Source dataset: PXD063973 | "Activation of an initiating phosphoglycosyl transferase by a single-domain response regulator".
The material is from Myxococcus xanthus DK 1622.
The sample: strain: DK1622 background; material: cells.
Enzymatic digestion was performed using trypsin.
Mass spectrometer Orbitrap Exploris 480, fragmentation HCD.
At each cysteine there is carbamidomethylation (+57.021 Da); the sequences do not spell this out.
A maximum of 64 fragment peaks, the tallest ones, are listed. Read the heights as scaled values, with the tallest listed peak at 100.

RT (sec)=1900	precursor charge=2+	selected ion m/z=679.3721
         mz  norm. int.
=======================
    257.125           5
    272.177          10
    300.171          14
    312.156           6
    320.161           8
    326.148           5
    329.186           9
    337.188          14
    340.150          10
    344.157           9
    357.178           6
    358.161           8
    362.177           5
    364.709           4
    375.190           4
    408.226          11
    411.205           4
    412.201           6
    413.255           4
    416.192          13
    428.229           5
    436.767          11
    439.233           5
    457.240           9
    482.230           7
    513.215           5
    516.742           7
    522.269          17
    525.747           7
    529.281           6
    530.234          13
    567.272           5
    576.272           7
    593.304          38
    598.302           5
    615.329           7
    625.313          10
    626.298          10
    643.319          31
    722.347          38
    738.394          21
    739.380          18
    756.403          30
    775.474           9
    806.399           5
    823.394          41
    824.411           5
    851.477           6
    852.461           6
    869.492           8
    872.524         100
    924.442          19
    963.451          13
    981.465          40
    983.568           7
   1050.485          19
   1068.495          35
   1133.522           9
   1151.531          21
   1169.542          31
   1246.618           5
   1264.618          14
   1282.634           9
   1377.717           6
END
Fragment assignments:
m/z 340.15: b3-H2O
m/z 358.16: b3
m/z 436.77: y8++
m/z 775.47: y7
m/z 872.52: y8
m/z 983.57: y9-NH3
Candidate: EDLQPPLGFTLK
Estimated probability: 0.90
Modified residues: none | Formula: C63H100N14O19 | Theoretical neutral mass: 1356.7289 Da | Error: +0.5 ppm | Bond coverage: 3 of 11 | Source protein: FHA domain/tetratricopeptide repeat protein (MXAN_3108, Q1D7R2) | Organism: Myxococcus xanthus
Likely also present: INTQWLLTSGTTEANAWK [z=3] - b4 457.24, b5 643.32, b6 756.40, b7 869.49